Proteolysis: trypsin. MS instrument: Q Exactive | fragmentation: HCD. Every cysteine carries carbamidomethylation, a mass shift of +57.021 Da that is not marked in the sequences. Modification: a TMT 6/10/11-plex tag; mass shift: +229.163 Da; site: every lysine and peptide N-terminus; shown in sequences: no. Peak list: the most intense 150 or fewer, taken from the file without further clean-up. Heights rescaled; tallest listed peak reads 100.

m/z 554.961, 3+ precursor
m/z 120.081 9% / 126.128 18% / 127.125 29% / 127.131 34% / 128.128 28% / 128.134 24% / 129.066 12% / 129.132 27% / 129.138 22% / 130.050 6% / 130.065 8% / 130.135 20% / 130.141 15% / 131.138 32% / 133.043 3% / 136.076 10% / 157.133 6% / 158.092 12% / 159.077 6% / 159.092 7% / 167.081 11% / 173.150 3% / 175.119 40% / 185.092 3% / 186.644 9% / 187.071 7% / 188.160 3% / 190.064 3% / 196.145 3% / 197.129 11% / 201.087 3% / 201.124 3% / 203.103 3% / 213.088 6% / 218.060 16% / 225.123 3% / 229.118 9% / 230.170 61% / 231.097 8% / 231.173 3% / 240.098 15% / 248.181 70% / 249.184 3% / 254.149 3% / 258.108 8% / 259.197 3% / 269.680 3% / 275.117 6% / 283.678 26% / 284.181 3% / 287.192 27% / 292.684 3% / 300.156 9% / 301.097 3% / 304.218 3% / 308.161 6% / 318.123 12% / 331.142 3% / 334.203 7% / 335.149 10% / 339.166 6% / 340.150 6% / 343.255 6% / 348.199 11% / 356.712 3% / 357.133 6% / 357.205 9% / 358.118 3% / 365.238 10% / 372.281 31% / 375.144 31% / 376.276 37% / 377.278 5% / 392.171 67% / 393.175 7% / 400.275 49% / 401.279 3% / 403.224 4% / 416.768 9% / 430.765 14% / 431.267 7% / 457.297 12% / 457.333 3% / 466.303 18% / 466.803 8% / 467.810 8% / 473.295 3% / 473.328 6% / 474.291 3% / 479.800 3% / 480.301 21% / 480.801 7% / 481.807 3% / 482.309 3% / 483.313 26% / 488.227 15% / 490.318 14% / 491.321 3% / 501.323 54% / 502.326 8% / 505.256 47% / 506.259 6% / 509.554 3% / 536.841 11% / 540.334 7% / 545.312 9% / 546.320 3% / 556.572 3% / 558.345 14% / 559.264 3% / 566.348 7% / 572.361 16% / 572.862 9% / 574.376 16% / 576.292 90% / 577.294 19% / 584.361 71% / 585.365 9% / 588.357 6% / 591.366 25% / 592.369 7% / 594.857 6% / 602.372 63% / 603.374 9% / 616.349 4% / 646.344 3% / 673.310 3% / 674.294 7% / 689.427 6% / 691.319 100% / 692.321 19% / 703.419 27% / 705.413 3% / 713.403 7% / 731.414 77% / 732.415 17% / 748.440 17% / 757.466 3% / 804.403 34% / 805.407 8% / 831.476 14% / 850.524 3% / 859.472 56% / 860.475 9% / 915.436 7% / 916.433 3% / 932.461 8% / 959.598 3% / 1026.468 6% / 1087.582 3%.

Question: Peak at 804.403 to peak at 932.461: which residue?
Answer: The spacing of 128.058 matches glutamine (Q), whose residue mass is 128.059.

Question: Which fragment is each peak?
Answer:
* 126.128 = reporter
* 127.125 = reporter
* 127.131 = reporter
* 128.128 = reporter
* 128.134 = reporter
* 129.132 = reporter
* 129.138 = reporter
* 130.135 = reporter
* 130.141 = reporter
* 131.138 = reporter
* 133.043 = imm(C(cam))
* 158.092 = y1-NH3
* 159.077 = internal DA-CO
* 175.119 = y1
* 185.092 = internal TT-H2O
* 187.071 = internal DA
* 190.064 = internal GC-CO
* 201.124 = internal LD-CO
* 203.103 = internal TT
* 213.088 = internal TE-H2O
* 218.060 = internal GC
* 229.118 = internal LD
* 230.170 = intact tag
* 231.097 = internal TE
* 231.173 = intact tag isotope
* 240.098 = internal EQ-H2O
* 258.108 = internal EQ
* 259.197 = a1
* 287.192 = b1
* 300.156 = internal LDA
* 318.123 = y2-NH3
* 331.142 = internal LGC
* 335.149 = y2
* 372.281 = a2
* 375.144 = y3-NH3
* 392.171 = y3
* 393.175 = y3 isotope
* 400.275 = b2
* 401.279 = b2 isotope
* 473.328 = a3
* 483.313 = b3-H2O
* 488.227 = y4-NH3
* 501.323 = b3
* 502.326 = b3 isotope
* 505.256 = y4
* 506.259 = y4 isotope
* 559.264 = y5-NH3
* 574.376 = a4
* 576.292 = y5
* 577.294 = y5 isotope
* 584.361 = b4-H2O
* 585.365 = b4-H2O isotope
* 602.372 = b4
* 603.374 = b4 isotope
* 673.310 = y6-H2O
* 674.294 = y6-NH3
* 691.319 = y6
* 692.321 = y6 isotope
* 703.419 = a5
* 713.403 = b5-H2O
* 731.414 = b5
* 732.415 = b5 isotope
* 804.403 = y7
* 805.407 = y7 isotope
* 831.476 = a6
* 859.472 = b6
* 860.475 = b6 isotope
* 915.436 = y8-NH3
* 916.433 = y8-NH3 isotope
* 932.461 = y8
* 1087.582 = b8

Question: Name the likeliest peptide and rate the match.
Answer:
- GITTEQLDALGCR (prob. 99%)

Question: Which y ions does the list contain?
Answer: y1, y2, y3, y4, y5, y6, y7 and y8.

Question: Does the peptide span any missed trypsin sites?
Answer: No, none.